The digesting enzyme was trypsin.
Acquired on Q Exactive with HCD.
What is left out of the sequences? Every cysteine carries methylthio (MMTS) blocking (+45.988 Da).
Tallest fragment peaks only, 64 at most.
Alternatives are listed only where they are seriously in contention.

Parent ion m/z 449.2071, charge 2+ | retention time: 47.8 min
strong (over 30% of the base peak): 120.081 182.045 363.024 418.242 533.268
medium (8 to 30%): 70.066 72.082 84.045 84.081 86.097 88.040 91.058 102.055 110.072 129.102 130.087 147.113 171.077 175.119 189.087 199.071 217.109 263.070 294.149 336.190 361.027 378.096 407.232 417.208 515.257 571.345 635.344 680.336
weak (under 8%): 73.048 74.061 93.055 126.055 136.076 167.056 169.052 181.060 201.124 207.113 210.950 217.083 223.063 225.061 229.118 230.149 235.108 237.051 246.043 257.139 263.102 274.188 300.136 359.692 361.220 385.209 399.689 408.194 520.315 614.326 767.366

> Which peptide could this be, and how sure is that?
DM[Oxidation]DIIM[Oxidation]K (almost certain)

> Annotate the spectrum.
86.097 immonium L/I, 199.071 b2-64, 147.113 y1, 129.102 y1-18, 84.081 immonium K-17, 635.344 y5, 407.232 y3, 417.208 precursor-64(2+), 571.345 y5-64, 88.040 a1, 294.149 y2, 130.087 y1-17, 263.070 b2, 378.096 b3, 520.315 y4, 230.149 y2-64

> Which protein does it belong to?
Serine/threonine-protein kinase RIO1 (RIOK1, Q9BRS2), residues 443 to 449.

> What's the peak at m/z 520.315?
Peak m/z 520.315 -> y4: the last 4 residues (IIMK), charge 1+.

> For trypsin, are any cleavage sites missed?
There are none.

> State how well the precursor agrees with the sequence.
Using the theoretical m/z of 449.2064, one obtains an error of +1.5 ppm.